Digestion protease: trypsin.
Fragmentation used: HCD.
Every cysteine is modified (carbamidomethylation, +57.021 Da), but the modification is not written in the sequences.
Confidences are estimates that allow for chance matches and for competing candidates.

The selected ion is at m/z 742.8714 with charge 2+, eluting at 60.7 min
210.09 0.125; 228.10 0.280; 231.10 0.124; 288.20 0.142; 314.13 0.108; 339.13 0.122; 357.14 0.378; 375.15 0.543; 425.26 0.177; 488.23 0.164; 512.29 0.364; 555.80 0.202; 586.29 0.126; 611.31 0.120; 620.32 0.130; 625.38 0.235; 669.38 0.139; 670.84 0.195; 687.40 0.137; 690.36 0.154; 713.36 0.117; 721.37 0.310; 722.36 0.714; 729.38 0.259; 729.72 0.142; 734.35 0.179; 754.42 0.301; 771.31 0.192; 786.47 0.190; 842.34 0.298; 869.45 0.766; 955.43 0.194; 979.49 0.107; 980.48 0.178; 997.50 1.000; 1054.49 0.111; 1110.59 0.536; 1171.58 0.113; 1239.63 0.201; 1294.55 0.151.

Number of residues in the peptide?
It contains 12 residues.

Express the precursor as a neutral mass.
From (m/z − 1.00728) × 2 we get 1483.728 Da.

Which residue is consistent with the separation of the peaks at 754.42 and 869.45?
Gap of 115.03 observed, consistent with residue mass 115.03 for aspartate (D).

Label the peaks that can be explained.
288.20	y_2
425.26	y_3
512.29	y_4
625.38	y_5
754.42	y_6
869.45	y_7
997.50	y_8
1110.59	y_9
555.80	y_9^2
1239.63	y_10
620.32	y_10^2
670.84	y_11^2
375.15	b_3
488.23	b_4
979.49	y_8-H2O
980.48	y_8-NH3
611.31	y_10-H2O^2
228.10	b_2-H2O
357.14	b_3-H2O
955.43	b_8-H2O
734.35	precursor-NH3^2
231.10	int(TE)

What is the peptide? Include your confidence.
(+43.01)-TTELQDELSHLR
Chance of being right: 0.99

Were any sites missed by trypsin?
No missed sites.

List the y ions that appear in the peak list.
y2, y3, y4, y5, y6, y7, y8, y9, y10 and y11.

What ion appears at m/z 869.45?
The signal at m/z 869.45 corresponds to y_7, namely the last 7 residues (DELSHLR), charge 1+.